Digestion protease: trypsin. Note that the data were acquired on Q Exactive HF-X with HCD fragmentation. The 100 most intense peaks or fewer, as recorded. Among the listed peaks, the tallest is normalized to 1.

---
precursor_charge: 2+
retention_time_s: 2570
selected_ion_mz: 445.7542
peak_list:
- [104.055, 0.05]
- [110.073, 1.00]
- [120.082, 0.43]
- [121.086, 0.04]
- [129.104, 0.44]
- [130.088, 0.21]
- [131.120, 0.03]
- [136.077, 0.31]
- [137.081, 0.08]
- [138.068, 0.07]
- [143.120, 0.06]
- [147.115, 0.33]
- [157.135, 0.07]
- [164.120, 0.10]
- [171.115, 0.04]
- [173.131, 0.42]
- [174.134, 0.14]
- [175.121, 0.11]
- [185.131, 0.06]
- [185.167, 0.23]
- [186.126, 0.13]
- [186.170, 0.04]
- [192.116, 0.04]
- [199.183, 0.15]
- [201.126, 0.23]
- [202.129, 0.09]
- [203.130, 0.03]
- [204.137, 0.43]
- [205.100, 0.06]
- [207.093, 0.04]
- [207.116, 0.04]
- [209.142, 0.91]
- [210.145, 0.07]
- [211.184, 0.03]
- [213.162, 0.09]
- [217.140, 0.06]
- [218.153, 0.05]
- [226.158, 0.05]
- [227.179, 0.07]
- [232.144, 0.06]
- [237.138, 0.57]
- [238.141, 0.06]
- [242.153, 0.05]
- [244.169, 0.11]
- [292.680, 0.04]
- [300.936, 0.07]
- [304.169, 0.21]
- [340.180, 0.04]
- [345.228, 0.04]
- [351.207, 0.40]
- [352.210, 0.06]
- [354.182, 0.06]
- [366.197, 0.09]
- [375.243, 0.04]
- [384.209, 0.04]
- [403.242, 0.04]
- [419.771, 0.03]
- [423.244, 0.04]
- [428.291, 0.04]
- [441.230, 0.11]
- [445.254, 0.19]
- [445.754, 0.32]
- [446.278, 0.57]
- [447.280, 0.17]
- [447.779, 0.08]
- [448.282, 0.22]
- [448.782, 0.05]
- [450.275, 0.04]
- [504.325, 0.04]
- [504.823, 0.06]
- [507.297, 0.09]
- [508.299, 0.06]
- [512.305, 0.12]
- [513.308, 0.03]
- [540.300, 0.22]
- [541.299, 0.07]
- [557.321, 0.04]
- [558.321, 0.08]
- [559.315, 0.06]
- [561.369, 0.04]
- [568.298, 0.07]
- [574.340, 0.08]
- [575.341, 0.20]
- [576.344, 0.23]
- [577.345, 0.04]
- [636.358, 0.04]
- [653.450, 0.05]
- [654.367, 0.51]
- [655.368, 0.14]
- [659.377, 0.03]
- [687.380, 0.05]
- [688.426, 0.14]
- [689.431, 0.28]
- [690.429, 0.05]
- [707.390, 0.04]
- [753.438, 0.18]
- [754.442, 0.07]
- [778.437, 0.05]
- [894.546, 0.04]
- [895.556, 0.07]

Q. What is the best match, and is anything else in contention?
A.
#1 HVFGVFGK | 0.99

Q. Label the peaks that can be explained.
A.
110.07  immonium H
120.08  immonium F
121.09  immonium F 13C
129.10  y1-18
130.09  y1-17
147.12  y1
186.13  y2-18
204.14  y2
205.10  internal-FG
209.14  a2
210.15  a2 13C
237.14  b2
238.14  b2 13C
304.17  internal-VFG
351.21  y3
352.21  y3 13C
366.20  b3-18
384.21  b3
403.24  internal-VFGV
441.23  b4
445.75  precursor^2+
450.28  y4
507.30  y5
508.30  y5 13C
512.31  a5
513.31  a5 13C
540.30  b5
541.30  b5 13C
654.37  y6
655.37  y6 13C
753.44  y7
754.44  y7 13C

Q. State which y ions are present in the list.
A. y1, y2, y3, y4, y5, y6 and y7.